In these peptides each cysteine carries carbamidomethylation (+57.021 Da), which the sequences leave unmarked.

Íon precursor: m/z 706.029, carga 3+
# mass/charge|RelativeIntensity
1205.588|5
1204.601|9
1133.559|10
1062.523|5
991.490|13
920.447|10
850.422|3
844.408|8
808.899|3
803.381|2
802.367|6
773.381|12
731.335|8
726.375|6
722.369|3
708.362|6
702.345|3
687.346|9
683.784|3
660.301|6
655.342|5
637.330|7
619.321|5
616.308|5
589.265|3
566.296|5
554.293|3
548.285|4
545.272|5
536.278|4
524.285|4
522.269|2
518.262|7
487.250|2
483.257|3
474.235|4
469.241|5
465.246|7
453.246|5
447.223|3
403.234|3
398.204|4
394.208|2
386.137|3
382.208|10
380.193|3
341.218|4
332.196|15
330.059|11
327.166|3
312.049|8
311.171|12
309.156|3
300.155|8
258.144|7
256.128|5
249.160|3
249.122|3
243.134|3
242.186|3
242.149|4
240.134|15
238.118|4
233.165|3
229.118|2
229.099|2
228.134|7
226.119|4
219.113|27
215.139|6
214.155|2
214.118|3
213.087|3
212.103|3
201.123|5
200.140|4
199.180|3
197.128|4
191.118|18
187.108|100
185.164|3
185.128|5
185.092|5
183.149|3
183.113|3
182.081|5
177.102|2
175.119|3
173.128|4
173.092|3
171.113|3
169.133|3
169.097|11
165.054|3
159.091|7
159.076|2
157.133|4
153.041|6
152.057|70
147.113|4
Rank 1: AFLADPSAFAAAAPAAAATTAAPA
ID confidence: 99%
Molecular formula: C96H146N24O30 | Calculated monoisotopic mass: 2115.0637 Da | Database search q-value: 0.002 | Specificity: one end was not made by the enzyme | Stretches of unproven order: A1-F2, P6-S7, P14-A21, P23-A24
Annotation:
y2: 187.108
b2: 219.113
a2: 191.118
y3-H2O: 240.134
b3: 332.196
b10: 991.490
y4-H2O: 311.171
b8: 773.381
y2-H2O: 169.097
int PAAAA: 382.208
b12: 1133.559
b9: 920.447
b13: 1204.601
int LAD: 300.155
b5: 518.262
y3: 258.144
y9-H2O: 726.375
b11: 1062.523
y8-H2O: 655.342
int PSA: 256.128
int PSAFAA: 545.272
int PSAFA: 474.235
int PSA-H2O: 238.118
int PAAAAT: 483.257
b4: 403.234
int FLAD: 447.223
int AAA: 214.118
b7: 702.345

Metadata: The sample originates from Mus musculus. Sample details: strain: NOD; material: pancreatic islets. The peptides result from digestion with trypsin. Mass spectrometer used: timsTOF. Fragment m/z values are singly charged equivalents where a charge could be assigned, and as recorded otherwise.